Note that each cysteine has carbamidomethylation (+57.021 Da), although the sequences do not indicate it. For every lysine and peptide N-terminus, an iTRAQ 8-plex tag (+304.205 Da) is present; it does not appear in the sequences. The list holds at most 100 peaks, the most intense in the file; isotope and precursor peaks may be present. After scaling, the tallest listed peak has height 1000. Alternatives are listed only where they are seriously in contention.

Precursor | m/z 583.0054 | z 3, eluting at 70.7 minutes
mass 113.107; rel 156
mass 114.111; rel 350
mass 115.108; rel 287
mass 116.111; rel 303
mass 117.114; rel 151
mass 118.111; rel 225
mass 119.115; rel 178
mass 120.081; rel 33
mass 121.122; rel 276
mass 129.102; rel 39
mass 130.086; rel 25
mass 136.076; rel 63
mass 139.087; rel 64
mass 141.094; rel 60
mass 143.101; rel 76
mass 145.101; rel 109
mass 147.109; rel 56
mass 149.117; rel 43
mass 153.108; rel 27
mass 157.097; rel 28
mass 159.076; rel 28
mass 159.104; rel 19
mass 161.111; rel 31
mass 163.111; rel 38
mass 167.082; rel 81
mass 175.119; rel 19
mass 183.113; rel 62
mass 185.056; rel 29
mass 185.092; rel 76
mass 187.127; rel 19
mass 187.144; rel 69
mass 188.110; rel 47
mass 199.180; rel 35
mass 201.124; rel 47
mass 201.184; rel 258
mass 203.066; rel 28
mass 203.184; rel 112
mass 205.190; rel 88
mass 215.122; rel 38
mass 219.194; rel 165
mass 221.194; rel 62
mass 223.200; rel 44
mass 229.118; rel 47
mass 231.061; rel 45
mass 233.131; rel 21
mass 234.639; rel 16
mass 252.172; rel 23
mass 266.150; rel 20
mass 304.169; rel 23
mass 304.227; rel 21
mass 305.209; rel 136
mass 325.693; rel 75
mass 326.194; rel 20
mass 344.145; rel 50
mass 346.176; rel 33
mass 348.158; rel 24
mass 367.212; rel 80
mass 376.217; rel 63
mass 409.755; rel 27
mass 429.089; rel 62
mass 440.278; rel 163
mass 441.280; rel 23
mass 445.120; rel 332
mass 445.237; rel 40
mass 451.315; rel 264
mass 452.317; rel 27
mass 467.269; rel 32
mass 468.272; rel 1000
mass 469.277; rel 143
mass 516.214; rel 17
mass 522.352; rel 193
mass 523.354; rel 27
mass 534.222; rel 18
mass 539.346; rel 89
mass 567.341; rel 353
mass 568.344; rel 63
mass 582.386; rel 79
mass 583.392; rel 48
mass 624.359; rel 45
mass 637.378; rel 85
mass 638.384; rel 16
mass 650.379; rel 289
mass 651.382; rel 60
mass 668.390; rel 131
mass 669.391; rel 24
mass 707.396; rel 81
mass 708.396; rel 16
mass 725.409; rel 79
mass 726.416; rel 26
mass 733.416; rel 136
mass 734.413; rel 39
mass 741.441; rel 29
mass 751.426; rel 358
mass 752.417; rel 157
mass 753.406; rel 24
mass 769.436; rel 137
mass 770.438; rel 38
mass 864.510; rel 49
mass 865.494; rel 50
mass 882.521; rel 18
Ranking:
1. YVTTILDDAK - 99%
Elemental formula: C65[13C]14H131N17[15N]2O24
Error: -4.6 ppm
Intensity explained: 65%
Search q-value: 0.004
Neutral mass: 1745.994 Da
Residues whose order the peaks leave open: L6-D7
Peak identities: 468.272 [b1], 751.426 [b4-H2O], 567.341 [b2], 114.111 [tag reporter], 116.111 [tag reporter], 650.379 [b3-H2O], 115.108 [tag reporter], 121.122 [tag reporter], 451.315 [y1], 118.111 [tag reporter], 522.352 [y2], 119.115 [tag reporter], 440.278 [a1], 752.417 [b4-H2O isotope], 113.107 [tag reporter], 117.114 [tag reporter], 469.277 [b1 isotope], 769.436 [b4], 305.209 [tag ion], 668.390 [b3], 539.346 [a2], 637.378 [y3], 568.344 [b2 isotope], 136.076 [Y immonium], 183.113 [int. VT-H2O], 651.382 [b3-H2O isotope], 344.145 [int. LDD], 865.494 [y5], 864.510 [b5-H2O], 229.118 [int. LD], 201.124 [int. VT], 231.061 [int. DD], 770.438 [b4 isotope], 741.441 [a4], 203.066 [int. DD-CO], 523.354 [y2 isotope], 452.317 [y1 isotope], 669.391 [b3 isotope], 441.280 [a1 isotope], 882.521 [b5], 638.384 [y3 isotope]

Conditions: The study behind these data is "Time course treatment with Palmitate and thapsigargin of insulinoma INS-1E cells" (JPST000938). Origin (species): Rattus rattus. Recorded for this sample: material: INS-1E insulinoma cells; strain: INS-1E. Proteins were digested with trypsin. Instrument: LTQ Orbitrap Velos (fragmentation by HCD).